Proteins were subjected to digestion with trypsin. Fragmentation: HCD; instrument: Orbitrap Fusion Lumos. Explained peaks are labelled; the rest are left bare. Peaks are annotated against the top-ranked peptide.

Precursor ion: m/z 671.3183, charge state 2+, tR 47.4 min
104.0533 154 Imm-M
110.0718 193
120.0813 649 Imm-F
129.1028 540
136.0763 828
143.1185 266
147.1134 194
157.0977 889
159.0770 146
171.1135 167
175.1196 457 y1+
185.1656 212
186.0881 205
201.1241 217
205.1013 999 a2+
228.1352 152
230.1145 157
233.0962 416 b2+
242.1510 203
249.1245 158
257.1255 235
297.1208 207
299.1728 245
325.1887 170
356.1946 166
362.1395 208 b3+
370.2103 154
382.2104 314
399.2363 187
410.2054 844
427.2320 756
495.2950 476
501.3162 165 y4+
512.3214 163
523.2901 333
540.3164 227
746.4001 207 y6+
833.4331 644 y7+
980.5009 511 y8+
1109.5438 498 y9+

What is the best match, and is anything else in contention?
TMEFSNMNLVR
Estimated confidence: secure, 99%
Alternative assignments: none in contention